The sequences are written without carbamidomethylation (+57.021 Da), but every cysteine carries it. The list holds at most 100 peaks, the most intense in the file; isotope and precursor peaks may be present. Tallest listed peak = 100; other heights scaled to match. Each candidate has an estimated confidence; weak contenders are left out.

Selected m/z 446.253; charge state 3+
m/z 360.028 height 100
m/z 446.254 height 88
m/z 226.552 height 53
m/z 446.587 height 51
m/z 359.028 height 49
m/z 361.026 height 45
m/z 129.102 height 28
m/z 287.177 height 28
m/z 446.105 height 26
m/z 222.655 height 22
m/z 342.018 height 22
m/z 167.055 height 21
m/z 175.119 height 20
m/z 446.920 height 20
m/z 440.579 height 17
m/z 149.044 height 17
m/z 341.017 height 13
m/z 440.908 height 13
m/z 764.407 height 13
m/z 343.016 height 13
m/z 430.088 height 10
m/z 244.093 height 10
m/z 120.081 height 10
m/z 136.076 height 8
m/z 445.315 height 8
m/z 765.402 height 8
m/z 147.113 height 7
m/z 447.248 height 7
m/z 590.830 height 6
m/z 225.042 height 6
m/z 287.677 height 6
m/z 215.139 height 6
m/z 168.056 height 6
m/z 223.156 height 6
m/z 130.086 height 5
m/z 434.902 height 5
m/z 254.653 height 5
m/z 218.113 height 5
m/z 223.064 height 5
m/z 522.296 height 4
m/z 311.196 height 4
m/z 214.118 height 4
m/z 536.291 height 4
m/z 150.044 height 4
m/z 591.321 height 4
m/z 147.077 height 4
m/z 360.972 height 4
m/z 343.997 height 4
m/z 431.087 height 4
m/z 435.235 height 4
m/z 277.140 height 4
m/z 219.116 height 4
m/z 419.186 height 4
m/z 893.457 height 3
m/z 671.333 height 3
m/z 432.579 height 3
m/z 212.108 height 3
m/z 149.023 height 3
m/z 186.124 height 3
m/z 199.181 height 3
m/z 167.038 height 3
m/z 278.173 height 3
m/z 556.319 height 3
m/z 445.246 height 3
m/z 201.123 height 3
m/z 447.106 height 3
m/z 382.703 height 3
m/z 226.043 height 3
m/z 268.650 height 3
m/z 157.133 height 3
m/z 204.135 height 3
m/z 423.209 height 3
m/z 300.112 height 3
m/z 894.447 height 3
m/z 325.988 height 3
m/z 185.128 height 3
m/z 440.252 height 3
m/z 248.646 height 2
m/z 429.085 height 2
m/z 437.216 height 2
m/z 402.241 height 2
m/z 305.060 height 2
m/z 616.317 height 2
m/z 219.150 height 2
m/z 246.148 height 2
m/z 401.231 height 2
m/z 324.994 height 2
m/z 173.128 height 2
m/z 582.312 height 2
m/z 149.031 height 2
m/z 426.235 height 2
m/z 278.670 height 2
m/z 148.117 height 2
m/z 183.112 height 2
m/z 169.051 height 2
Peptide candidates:
1) HREIIDEIRR (high)
Mods: none
Theoretical neutral mass: 1335.7371 Da
Matched intensity: 32%
Bonds covered: 6 of 9
Taxon: Fervidobacterium pennivorans
Residues whose order the peaks leave open: H1-R2, I5-D6, I8-R9
Fragment ions: 175.119 (y1) | 222.655 (y3^2+) | 287.177 (y4^2+) | 401.231 (y6^2+) | 522.296 (y8^2+) | 423.209 (b3) | 212.108 (b3^2+) | 536.291 (b4) | 268.650 (b4^2+) | 764.407 (b6) | 382.703 (b6^2+) | 556.319 (y4-NH3) | 278.173 (y4-H2O^2+) | 277.140 (b2-NH3) | 440.252 (precursor-H2O^3+) | 440.579 (precursor-NH3^3+) | 446.254 (precursor^3+) | 223.156 (y3^2+ 13C) | 287.677 (y4^2+ 13C) | 446.587 (precursor^3+ 13C) | 446.920 (precursor^3+ 13C2)

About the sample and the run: In terms of species, the sample is from Fervidobacterium pennivorans DSM 9078. Conditions of this sample: strain: DSM 9078; genome: CP003260. Peptides were produced with trypsin as the protease. Data acquired on Orbitrap Exploris 480.